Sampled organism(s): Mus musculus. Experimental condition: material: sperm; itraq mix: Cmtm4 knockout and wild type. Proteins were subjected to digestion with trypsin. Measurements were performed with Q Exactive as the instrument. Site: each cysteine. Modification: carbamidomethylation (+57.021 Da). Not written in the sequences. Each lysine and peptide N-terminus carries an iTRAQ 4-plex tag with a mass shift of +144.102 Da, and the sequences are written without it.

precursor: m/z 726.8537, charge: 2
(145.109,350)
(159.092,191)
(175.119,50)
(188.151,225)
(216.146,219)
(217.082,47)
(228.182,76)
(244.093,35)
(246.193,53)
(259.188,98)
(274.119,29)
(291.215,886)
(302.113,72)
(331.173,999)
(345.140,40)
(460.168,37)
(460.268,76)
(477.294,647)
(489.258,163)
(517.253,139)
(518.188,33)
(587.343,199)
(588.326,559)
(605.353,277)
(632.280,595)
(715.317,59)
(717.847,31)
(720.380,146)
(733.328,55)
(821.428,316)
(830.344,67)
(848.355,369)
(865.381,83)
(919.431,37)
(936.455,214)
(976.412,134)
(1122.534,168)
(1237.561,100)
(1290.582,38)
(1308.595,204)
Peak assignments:
291.215: y1 +K
477.294: y2 +W
605.353: y3 +Q
720.380: y4 +D
821.428: y5 +T
936.455: y6 +D
1122.534: y7 +W
1237.561: y8 +D
216.146: b1 +A
331.173: b2 +D
517.253: b3 +W
632.280: b4 +D
733.328: b5 +T
848.355: b6 +D
976.412: b7 +Q
460.268: y2-NH3
587.343: y3-H2O
588.326: y3-NH3
919.431: y6-NH3
715.317: b5-H2O
830.344: b6-H2O
188.151: a1
489.258: a3
717.847: precursor-H2O(2+)
217.082: DT internal
244.093: DQ internal
274.119: DW-CO internal
302.113: DW internal
345.140: TDQ internal
460.168: DTDQ internal
518.188: DWDT internal
159.092: imm W
145.109: whole tag
Peptide matches:
1) ADWDTDQWK (99%)
Mods: only the fixed ones
Calculated monoisotopic mass: 1451.6925 Da
Precursor error: +0.3 ppm
Backbone bonds with an ion: 8 of 8
Stretches of unproven order: none